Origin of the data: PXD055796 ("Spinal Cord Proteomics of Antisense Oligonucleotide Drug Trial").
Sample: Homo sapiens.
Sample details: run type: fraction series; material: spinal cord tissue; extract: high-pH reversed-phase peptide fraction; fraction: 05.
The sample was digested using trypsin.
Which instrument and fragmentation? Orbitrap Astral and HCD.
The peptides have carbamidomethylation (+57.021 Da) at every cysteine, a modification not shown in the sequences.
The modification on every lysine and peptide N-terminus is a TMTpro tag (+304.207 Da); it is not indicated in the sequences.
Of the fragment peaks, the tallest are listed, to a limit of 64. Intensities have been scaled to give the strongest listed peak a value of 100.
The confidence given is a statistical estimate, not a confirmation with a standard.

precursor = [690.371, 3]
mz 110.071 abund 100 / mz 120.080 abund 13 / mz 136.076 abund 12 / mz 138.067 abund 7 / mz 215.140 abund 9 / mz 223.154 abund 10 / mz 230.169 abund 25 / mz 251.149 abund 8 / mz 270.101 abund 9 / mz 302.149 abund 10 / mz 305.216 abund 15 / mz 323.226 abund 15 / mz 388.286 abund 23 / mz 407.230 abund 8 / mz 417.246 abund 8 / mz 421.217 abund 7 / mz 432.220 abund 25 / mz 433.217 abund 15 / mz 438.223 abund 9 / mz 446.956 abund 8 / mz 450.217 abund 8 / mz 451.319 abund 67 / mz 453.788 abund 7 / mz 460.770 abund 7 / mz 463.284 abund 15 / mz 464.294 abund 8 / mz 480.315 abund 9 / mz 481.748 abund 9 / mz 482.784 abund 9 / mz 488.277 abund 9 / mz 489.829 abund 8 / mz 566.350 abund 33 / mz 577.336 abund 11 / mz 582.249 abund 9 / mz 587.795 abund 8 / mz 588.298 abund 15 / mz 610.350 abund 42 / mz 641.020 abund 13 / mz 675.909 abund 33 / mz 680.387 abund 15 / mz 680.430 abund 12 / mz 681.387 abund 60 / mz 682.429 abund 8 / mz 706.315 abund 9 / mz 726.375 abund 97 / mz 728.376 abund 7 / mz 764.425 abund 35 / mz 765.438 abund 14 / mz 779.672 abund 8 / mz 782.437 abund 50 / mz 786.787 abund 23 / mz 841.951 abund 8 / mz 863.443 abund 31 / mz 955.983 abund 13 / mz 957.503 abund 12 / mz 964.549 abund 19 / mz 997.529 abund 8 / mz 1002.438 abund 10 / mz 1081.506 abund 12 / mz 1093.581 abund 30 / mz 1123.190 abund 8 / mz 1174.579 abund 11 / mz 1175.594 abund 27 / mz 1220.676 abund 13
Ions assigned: 110.071: imm(H) | 120.080: imm(F) | 215.140: int. TL | 223.154: int. LH-CO | 251.149: int. LH | 305.216: intact tag | 432.220: y4 2+ | 451.319: y1 | 463.284: b2 | 566.350: y2 | 587.795: y7 2+ | 610.350: b3 | 681.387: b4 | 726.375: y3 | 764.425: b5-H2O | 782.437: b5 | 863.443: y4 | 964.549: b7 | 1093.581: b8 | 1174.579: y7
Peptide call: GTFATLS(-h2o)ELHCDK (60%); or GTFATLSE(-h2o)LHCDK (25%)
Too few site-determining ions to place the modification firmly.
Source protein: Hemoglobin subunit beta (HBB, P68871); Species: Homo sapiens; Measured neutral mass: 2068.091 Da